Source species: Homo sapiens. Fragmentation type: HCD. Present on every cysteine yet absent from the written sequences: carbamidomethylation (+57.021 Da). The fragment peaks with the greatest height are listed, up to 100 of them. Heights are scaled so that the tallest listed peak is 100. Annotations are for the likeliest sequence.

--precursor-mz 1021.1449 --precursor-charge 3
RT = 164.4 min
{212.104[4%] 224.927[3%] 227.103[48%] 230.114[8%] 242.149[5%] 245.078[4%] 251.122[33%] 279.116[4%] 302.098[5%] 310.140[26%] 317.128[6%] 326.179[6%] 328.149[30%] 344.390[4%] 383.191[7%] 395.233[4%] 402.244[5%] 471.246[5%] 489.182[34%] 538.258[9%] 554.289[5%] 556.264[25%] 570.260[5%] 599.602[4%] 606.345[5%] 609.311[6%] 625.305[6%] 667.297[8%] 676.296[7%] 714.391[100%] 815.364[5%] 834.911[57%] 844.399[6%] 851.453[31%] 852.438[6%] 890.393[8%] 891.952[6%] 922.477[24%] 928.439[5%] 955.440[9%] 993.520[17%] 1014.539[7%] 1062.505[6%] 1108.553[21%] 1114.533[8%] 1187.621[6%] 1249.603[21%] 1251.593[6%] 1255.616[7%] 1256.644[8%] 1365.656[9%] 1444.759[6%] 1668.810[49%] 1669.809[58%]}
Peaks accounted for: y3 +VQR = 402.244, y6 +PTN = 714.391, y7 +H = 851.453, y8 +A = 922.477, y9 +A = 993.520, y10 +D = 1108.553, y11 +F = 1255.616, y15 = 1668.810, y15++ = 834.911, b2 +MF = 279.116, y12-H2O = 1365.656, a2 = 251.122, int. TQ-H2O = 212.104, int. PE = 227.103, int. TQ = 230.114, int. QI = 242.149, int. DE = 245.078, int. DEG = 302.098, int. PET-H2O = 310.140, int. GMQ = 317.128, int. PET = 328.149, int. PETLD = 556.264, int. PSTQFD = 676.296, y15 iso1 = 1669.809
Peptide: MFPETLDEGMQIPSTQFDAAHPTNVQR selected as M+1
Chance of being right: 0.65
Runners-up: MFPETLDEGMQ[+0.9840]IPSTQFDAAHPTNVQR, 0.20
A deamidated peptide is hard to tell from a heavier isotope of the unmodified one.
Protein: Catenin beta-1 (CTNNB1, P35222); Protein positions: 98-124; Protein's organism: Homo sapiens